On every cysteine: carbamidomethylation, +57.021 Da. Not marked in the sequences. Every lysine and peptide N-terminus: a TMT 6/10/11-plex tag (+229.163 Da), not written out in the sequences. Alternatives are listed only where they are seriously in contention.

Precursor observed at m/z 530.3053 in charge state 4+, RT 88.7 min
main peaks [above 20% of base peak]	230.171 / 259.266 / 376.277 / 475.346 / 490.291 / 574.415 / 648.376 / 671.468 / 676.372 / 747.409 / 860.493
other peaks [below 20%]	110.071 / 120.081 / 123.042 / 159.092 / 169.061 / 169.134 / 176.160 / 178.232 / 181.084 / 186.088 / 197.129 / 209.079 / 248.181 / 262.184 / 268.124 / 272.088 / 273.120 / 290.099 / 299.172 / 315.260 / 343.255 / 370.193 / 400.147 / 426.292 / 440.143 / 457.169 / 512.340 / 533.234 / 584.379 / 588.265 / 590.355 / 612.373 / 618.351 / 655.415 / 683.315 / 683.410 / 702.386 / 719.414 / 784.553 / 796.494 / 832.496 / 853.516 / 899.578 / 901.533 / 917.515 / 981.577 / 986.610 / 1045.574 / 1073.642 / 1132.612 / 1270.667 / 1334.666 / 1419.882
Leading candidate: LM(ox)WALGQSSDLPVVK
Probability: 99%
Could also be: -
Mods: oxidation on M2 | Calculated mass: 2117.1960 Da | Matched intensity: 81% | Bonds covered: 14 of 14 | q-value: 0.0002 | Protein match: L-asparaginase 1 (ansA, P26900) | Protein positions: 302-316 | Neutral mass: 2117.192 Da | Stretches of unproven order: none
Labelled peaks: 475.346 (y2+) | 671.468 (y4+) | 747.409 (b4+) | 376.277 (y1+) | 676.372 (b3+) | 490.291 (b2+) | 860.493 (b5+) | 574.415 (y3+) | 230.171 (tag ion) | 648.376 (a3+) | 683.410 (b4-CH4SO+) | 169.134 (int. PV-CO) | 159.092 (Imm-W) | 343.255 (b1+) | 917.515 (b6+) | 612.373 (b3-CH4SO+) | 719.414 (a4+) | 197.129 (int. PV) | 796.494 (b5-CH4SO+) | 186.088 (int. GQ) | 426.292 (b2-CH4SO+) | 1334.666 (b10+) | 290.099 (int. SSD) | 1045.574 (b7+) | 1270.667 (b10-CH4SO+) | 784.553 (y5+) | 272.088 (int. SSD-H2O) | 853.516 (b6-CH4SO+) | 1073.642 (y8+) | 1132.612 (b8+) | 315.260 (a1+) | 986.610 (y7+) | 832.496 (a5+) | 299.172 (int. LGQ) | 899.578 (y6+) | 273.120 (int. GQS) | 981.577 (b7-CH4SO+)

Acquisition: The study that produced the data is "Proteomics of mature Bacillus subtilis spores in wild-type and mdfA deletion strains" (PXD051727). The specimen is from Bacillus subtilis PY79. The sample: strain: PY79; material: mature spores; extract: high pH reversed-phase peptide fraction; fraction: 7. enzyme=trypsin. Instrument of acquisition: Orbitrap Fusion.